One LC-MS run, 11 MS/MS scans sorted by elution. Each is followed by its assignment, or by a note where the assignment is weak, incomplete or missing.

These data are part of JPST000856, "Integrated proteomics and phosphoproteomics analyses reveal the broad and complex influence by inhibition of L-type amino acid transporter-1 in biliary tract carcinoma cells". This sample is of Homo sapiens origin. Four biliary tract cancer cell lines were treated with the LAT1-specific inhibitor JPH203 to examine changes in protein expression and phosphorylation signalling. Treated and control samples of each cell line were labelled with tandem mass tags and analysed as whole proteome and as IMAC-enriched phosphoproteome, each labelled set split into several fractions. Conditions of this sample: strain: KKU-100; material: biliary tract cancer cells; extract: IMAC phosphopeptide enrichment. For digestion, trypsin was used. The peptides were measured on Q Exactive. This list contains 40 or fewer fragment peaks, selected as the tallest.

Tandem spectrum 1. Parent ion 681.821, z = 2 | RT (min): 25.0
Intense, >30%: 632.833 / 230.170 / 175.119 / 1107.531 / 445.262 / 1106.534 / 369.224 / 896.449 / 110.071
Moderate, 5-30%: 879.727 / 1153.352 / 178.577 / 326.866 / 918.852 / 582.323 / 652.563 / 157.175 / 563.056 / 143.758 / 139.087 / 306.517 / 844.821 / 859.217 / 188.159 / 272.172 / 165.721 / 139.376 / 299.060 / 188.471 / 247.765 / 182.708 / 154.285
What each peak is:
110.07: immonium H
175.12: y1
230.17: tag ion
272.17: y2
369.22: y3
445.26: b3
582.32: b4
632.83: precursor-H3PO4++
896.45: b8-H3PO4
Plausible peptides:
* (tmt)-SGAHSSAS(ph)PPR: leaning
* (tmt)-SGAHS(ph)SASPPR: doubtful
* (tmt)-SGAHSS(ph)ASPPR: doubtful
The fragments leave the site open.
Observed mass: 1361.627 Da

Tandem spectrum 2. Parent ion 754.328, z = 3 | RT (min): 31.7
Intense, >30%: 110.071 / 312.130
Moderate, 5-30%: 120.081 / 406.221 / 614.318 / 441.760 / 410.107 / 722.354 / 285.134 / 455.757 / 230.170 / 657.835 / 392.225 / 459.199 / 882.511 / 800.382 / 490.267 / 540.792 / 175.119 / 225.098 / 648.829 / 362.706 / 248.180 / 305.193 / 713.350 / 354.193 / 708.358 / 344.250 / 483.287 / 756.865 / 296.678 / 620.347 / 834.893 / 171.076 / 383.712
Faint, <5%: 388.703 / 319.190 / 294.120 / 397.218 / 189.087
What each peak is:
110.07: immonium H
120.08: immonium F
225.10: int. HS
230.17: tag ion
285.13: int. FH
312.13: y3-H2O
319.19: b4++
354.19: b5-NH3++
362.71: b5++
397.22: b6-H2O++
406.22: b6++
455.76: b7++
459.20: y4-H2O
483.29: b3-NH3
490.27: b8-H3PO4++
540.79: b9-H3PO4++
620.35: b4-NH3
648.83: b11-H3PO4++
713.35: b12-H3PO4++
756.87: b13-H3PO4++
800.38: b14-H3PO4++
Plausible peptides:
* (tmt)-RGGHSSVS(ph)TESESSSFHSS: doubtful
* (tmt)-RGGHSSVSTESES(ph)SSFHSS: doubtful
* (tmt)-RGGHSSVSTES(ph)ESSSFHSS: doubtful
* (tmt)-RGGHSSVSTESESSSFHS(ph)S: doubtful
The fragments leave the site open.
Observed mass: 2259.962 Da

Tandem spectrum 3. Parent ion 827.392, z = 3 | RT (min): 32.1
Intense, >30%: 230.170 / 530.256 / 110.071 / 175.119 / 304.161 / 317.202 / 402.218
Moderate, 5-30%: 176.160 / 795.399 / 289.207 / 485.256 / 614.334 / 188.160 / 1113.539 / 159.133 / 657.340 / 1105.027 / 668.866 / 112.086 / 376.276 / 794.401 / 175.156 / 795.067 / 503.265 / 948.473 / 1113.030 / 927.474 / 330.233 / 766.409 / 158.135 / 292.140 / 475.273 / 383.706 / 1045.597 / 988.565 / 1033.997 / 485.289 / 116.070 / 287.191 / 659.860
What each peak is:
110.07: immonium H
112.09: immonium R-NH3
175.12: y1
230.17: tag ion
289.21: a1
304.16: y2
317.20: b1
485.29: b3
530.26: y4
614.33: b4
988.57: y6
Plausible peptides:
* (tmt)-SPAEC(cam)REEHS(ph)K(tmt)TPEER: tentative
* (tmt)-SPAEC(cam)REEHSK(tmt)T(ph)PEER: tentative
The fragments leave the site open.
Observed mass: 2479.154 Da

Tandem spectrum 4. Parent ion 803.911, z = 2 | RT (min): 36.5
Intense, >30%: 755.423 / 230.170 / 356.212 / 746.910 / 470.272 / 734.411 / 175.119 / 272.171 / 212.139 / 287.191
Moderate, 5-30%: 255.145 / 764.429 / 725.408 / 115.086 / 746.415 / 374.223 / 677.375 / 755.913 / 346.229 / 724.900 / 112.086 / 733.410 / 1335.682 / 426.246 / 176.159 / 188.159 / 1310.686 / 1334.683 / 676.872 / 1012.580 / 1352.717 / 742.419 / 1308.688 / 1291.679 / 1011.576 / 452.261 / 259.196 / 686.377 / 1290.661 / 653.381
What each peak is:
112.09: immonium R-NH3
175.12: y1
230.17: tag ion
255.15: y2-NH3
259.20: a1
272.17: y2
287.19: b1
346.23: a2
356.21: b2-H2O
374.22: b2
452.26: y4-H2O
470.27: y4
653.38: b5-H3PO4
Plausible peptides:
* (tmt)-GSPVT(ph)TREPTPR: doubtful
* (tmt)-GSPVTT(ph)REPTPR: doubtful
* (tmt)-GS(ph)PVTTREPTPR: doubtful
The fragments leave the site open.
Observed mass: 1605.807 Da

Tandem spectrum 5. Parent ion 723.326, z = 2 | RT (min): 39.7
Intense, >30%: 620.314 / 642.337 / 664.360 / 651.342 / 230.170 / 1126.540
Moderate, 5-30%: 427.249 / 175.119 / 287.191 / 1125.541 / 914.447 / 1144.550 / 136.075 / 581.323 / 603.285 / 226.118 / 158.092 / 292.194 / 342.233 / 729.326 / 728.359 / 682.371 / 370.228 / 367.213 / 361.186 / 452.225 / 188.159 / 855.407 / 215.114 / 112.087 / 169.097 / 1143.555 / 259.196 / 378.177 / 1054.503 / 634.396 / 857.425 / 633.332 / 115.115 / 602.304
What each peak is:
112.09: immonium R-NH3
136.08: immonium Y
158.09: y1-NH3
175.12: y1
215.11: y2-NH3
226.12: int. PAG
230.17: tag ion
259.20: a1
287.19: b1
370.23: b2-CH4SO
378.18: y3-NH3
427.25: b3-CH4SO
452.23: y4
581.32: b5-CH4SO
603.29: y6-NH3
620.31: y6
728.36: b6-H3PO4
857.43: y9-H3PO4
914.45: y10-H3PO4
Plausible peptides:
* (tmt)-GM(ox)GPGT(ph)PAGYGR: confident
Explained intensity: 49%; Bonds covered: 4 of 11; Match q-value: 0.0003; Observed mass: 1444.637 Da

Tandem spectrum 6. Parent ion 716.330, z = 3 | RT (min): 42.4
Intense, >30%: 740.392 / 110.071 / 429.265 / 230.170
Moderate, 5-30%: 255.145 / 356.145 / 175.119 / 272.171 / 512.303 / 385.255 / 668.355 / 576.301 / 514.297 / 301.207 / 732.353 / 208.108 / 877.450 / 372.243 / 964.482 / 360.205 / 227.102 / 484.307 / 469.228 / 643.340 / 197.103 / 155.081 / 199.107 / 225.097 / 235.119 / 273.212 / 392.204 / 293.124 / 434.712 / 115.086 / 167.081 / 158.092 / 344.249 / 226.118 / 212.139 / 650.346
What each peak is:
110.07: immonium H
155.08: int. PG
158.09: y1-NH3
175.12: y1
197.10: int. SH-CO
199.11: int. PE-CO
225.10: int. SH
226.12: int. PGA
227.10: int. PE
230.17: tag ion
235.12: int. HP
255.15: y2-NH3
272.17: y2
273.21: a1
301.21: b1
344.25: a2
356.15: int. PEE
372.24: b2
385.26: y3
429.27: b3
469.23: int. PEEL
512.30: b4-CH4SO
514.30: y4
576.30: b4
643.34: y5
732.35: b6-H3PO4
740.39: y6
877.45: y7
964.48: y8
Plausible peptides:
* (tmt)-AAGM(ox)SS(ph)PGAQSHPEELPR: leaning
* (tmt)-AAGM(ox)S(ph)SPGAQSHPEELPR: doubtful
The fragments leave the site open.
Observed mass: 2145.968 Da

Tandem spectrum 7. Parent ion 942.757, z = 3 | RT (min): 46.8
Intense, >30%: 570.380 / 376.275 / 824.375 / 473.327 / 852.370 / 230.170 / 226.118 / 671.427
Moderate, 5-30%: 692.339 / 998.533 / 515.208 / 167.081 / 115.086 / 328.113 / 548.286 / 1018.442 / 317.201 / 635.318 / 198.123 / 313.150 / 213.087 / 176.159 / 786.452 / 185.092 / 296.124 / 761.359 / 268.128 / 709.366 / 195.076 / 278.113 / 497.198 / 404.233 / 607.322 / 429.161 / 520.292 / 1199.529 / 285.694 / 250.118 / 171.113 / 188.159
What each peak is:
185.09: int. DP-CO
198.12: int. PQ-CO
213.09: int. DP
226.12: int. PQ
230.17: tag ion
285.69: y3++
313.15: int. PQS
317.20: b1
328.11: int. DPD
376.28: y1
404.23: b2
429.16: int. PDDT
473.33: y2
515.21: int. PQSSD
520.29: a4
548.29: b4
570.38: y3
607.32: a5
635.32: b5
671.43: y4
692.34: b6
786.45: y5
824.38: a7
852.37: b7
998.53: y7
1018.44: b9-H3PO4
Plausible peptides:
* (tmt)-SSGSSGC(cam)PS(ph)PTPQSSDPDDTPPK(tmt): leaning
* (tmt)-SSGSSGC(cam)PSPT(ph)PQSSDPDDTPPK(tmt): doubtful
The fragments leave the site open.
Observed mass: 2825.249 Da

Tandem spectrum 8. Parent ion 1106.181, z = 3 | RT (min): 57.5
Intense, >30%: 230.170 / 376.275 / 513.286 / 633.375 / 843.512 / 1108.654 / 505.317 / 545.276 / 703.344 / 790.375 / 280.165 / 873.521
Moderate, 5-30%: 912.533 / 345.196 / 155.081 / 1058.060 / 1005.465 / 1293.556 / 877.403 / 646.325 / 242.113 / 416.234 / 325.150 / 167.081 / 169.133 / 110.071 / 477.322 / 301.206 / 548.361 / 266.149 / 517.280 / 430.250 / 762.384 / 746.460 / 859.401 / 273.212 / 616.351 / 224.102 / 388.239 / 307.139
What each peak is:
155.08: int. PG
224.10: int. PGS-H2O
230.17: tag ion
242.11: int. PGS
345.20: b1
376.28: y1
388.24: a2
416.23: b2
505.32: y2
517.28: a3
545.28: b3
616.35: y3-NH3
633.38: y3
646.33: b4
703.34: b5
746.46: y4
762.38: a6
790.38: b6
843.51: y5
859.40: b7-H2O
877.40: b7
912.53: y6-H3PO4
1005.47: b8
1108.65: y8-H3PO4
1293.56: b10
Plausible peptides:
* (tmt)-DAETGSSQC(cam)QTPGSTASSEPVS(ph)PLQEK(tmt): confident
Explained intensity: 71%; Bonds covered: 14 of 26; Observed mass: 3315.521 Da

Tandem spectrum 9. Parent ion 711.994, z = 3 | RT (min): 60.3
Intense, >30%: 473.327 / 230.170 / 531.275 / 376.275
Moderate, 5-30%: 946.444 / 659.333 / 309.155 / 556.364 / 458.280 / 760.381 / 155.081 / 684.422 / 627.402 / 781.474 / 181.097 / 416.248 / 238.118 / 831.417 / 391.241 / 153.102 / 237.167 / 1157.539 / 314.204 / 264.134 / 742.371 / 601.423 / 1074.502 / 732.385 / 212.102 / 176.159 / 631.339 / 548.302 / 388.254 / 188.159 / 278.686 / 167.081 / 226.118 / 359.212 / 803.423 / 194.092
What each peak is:
155.08: int. PG
226.12: int. PGA
230.17: tag ion
237.17: y2++
278.69: y3-H3PO4++
314.20: y4-H3PO4++
376.28: y1
388.25: a1
391.24: y6-H3PO4++
416.25: b1
473.33: y2
531.28: b2
556.36: y3-H3PO4
627.40: y4-H3PO4
631.34: a3
659.33: b3
684.42: y5-H3PO4
732.39: a4
742.37: b4-H2O
760.38: b4
781.47: y6-H3PO4
803.42: a5
831.42: b5
946.44: b6
1074.50: b7
1157.54: b8-H3PO4
Plausible peptides:
* (tmt)-WDQTADQT(ph)PGAT(ph)PK(tmt): confident
Explained intensity: 79%; Bonds covered: 9 of 13; Observed mass: 2132.960 Da

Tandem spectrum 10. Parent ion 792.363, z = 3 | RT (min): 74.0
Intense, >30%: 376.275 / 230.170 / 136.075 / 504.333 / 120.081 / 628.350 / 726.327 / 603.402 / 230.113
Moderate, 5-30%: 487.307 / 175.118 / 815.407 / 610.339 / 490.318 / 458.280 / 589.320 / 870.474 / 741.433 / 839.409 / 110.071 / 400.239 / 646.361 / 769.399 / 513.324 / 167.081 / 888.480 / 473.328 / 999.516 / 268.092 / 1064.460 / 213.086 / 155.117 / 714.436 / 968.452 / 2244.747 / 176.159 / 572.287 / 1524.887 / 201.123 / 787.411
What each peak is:
136.08: immonium Y
230.17: tag ion
376.28: y1
400.24: b2-H3PO4
487.31: y2-NH3
504.33: y2
513.32: b3-H3PO4
603.40: y3
628.35: b4-H3PO4
714.44: y4-H2O
726.33: b4
741.43: b5-H3PO4
839.41: b5
870.47: b6-H3PO4
968.45: b6
999.52: b7-H3PO4
Plausible peptides:
* (tmt)-TS(ph)LDIEEYS(ph)DTEVQK(tmt): tentative
* (tmt)-TS(ph)LDIEEY(ph)SDTEVQK(tmt): doubtful
* (tmt)-T(ph)SLDIEEYS(ph)DTEVQK(tmt): doubtful
* (tmt)-TS(ph)LDIEEYSDT(ph)EVQK(tmt): doubtful
The fragments leave the site open.
Observed mass: 2374.067 Da

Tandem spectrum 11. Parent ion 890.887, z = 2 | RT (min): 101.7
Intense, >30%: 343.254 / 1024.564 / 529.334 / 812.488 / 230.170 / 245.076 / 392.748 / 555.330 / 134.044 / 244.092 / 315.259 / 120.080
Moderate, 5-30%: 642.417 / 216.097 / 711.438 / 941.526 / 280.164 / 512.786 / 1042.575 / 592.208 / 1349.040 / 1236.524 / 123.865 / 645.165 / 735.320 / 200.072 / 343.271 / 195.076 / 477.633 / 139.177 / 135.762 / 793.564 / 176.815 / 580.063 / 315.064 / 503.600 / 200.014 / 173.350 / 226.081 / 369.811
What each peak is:
134.04: y1
230.17: tag ion
245.08: y2-H2O
315.26: a1
343.25: b1
529.33: b2
642.42: b3
711.44: b4-H3PO4
812.49: b5-H3PO4
941.53: b6-H3PO4
Plausible peptides:
* (tmt)-IWLS(ph)TET(ph)LANED: fairly confident
* (tmt)-IWLST(ph)ET(ph)LANED: doubtful
The fragments leave the site open.
Explained intensity: 43%; Bonds covered: 4 of 11; Observed mass: 1779.759 Da